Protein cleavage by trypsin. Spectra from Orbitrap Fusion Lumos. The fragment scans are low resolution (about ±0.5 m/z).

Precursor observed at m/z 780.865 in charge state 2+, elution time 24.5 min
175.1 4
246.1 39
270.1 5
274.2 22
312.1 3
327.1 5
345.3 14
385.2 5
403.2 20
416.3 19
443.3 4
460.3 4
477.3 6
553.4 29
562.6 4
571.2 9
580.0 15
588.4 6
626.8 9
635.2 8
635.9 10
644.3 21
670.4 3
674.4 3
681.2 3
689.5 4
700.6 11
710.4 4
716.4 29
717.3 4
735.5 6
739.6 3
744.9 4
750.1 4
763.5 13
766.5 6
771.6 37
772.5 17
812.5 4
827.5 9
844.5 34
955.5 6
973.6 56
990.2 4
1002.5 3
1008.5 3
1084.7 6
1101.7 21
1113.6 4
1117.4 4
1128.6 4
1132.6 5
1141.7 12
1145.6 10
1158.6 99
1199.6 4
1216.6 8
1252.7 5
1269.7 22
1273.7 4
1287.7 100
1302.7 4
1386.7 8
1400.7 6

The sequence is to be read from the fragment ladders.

The precursor, m/z 780.865 with charge state 2+, has neutral mass 1559.715 Da.

y-ion ladder, read starting at the C-terminus, from H2O plus a proton (19.018):
y1 175.1: +156.1 = R
y3 345.3: +170.2 = perhaps A + V, or G + L/I (order unknown)
y4 416.3: +71.0 = A
y5 553.4: +137.1 = H
y6 716.4: +163.0 = Y
y7 844.5: +128.1 = K/Q
y8 973.6: +129.1 = E
y9 1101.7: +128.1 = K/Q
y10 1158.6: +56.9 = G
y11 1287.7: +129.1 = E
y12 1400.7: +113.0 = L/I
Last y ion to MH+: 160.0 = C(+57.02)

b-ion series, N-terminus onward, starting at 1.007 (a proton):
b2 274.2: +273.2 = perhaps C(+57.02) + L/I, or S + W (order unknown)
b3 403.2: +129.0 = E
b4 460.3: +57.1 = G
b5 588.4: +128.1 = K/Q
b? 1008.5: +420.1 = a gap, not read here
b? 1145.6: +137.1 = H
b? 1216.6: +71.0 = A
b? 1273.7: +57.1 = G
b? 1386.7: +113.0 = L/I
From: last b ion; to: whole peptide (MH+ - H2O); difference: 156.0 = R

With a calculated mass of 1559.715 Da, C[+57.0215]LEGQEQYHAGLR is the matched peptide. The masses do not tell L from I or K from Q, so that choice is not read from the ladders.

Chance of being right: 0.99
Ions assigned: y1 175.1 | a2 246.1 | b2 274.2 | y3 345.3 | b3-H2O 385.2 | b3 403.2 | y4 416.3 | b4 460.3 | y5 553.4 | b5-NH3 571.2 | y10^2 580.0 | b5 588.4 | y11^2 644.3 | y6 716.4 | precursor-H2O^2 771.6 | y7-NH3 827.5 | y7 844.5 | y8-H2O 955.5 | y8 973.6 | b8 1008.5 | y9 1101.7 | a9 1117.4 | b9-NH3 1128.6 | b9 1145.6 | y10 1158.6 | b10-NH3 1199.6 | b10 1216.6 | y11-H2O 1269.7 | b11 1273.7 | y11 1287.7 | b12 1386.7 | y12 1400.7